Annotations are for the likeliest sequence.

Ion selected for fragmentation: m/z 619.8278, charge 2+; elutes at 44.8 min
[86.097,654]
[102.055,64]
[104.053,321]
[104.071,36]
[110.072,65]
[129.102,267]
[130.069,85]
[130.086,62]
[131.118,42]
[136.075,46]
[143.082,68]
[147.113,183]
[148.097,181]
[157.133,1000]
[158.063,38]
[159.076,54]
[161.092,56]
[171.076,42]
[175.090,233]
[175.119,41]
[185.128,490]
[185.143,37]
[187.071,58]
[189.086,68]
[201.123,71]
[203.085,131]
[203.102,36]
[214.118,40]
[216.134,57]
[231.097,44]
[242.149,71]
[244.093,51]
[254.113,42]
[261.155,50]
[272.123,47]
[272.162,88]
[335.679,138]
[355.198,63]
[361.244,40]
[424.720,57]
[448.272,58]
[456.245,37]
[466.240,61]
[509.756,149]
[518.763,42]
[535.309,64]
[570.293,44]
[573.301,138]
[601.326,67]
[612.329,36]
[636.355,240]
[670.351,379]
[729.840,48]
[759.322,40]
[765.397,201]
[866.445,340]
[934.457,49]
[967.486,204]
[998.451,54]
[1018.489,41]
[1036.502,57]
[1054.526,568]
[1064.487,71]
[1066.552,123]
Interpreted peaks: L/I immonium (86.10) | E immonium (102.06) | y1-H2O+ (129.10) | y1-NH3+ (130.09) | y1+ (147.11) | a2+ (157.13) | int. ST-CO (161.09) | int. ST-H2O (171.08) | b2+ (185.13) | int. ST (189.09) | int. LS (201.12) | int. TT (203.10) | int. TE (231.10) | b3+ (272.16) | b4-H2O+ (355.20) | y3+ (361.24) | y8-H2O++ (424.72) | y4+ (448.27) | b5-H2O+ (456.25) | y10-H2O++ (518.76) | y5+ (535.31) | y6+ (636.36) | y7+ (765.40) | y8+ (866.45) | y9+ (967.49) | y10+ (1054.53)
Peptide: ALSTTETSSTIK - 99%
Mods: none; Monoisotopic mass: 1237.6402 Da; Error: +0.7 ppm; Matched intensity: 60%

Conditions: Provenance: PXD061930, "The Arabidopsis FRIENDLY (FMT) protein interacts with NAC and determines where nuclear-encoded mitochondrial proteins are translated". Species of origin: Arabidopsis thaliana. The sample: material: seedlings; time: 8 days growth, 6 h biotin labelling; medium: liquid medium; extract: streptavidin-purified biotinylated proteins, on-bead trypsin digest. The sample was digested using trypsin. Source instrument: Q Exactive Plus.